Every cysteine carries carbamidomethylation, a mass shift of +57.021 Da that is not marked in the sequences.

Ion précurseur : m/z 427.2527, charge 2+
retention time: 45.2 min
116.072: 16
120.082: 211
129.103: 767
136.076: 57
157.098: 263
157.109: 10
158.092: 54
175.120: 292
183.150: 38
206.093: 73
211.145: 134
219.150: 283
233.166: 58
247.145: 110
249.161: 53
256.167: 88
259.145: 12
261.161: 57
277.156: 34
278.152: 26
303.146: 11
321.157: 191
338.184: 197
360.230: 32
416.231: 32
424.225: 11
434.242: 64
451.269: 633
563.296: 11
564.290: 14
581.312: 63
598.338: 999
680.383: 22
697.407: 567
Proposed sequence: GVVFLYR
Match probability: 0.80
Next best: something else 0.20
Fragment matches: 175.120 = y1; 338.184 = y2; 451.269 = y3; 598.338 = y4; 697.407 = y5; 157.098 = b2; 256.167 = b3; 157.109 = y1-H2O; 158.092 = y1-NH3; 321.157 = y2-NH3; 434.242 = y3-NH3; 581.312 = y4-NH3; 680.383 = y5-NH3; 129.103 = a2; 219.150 = int VF-CO; 233.166 = int FL-CO; 247.145 = int VF; 249.161 = int LY-CO; 261.161 = int FL; 277.156 = int LY; 360.230 = int VFL; 424.225 = int FLY; 120.082 = imm F; 136.076 = imm Y

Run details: Taxon: Homo sapiens. Proteins were proteolysed with trypsin. The fragmentation method was HCD.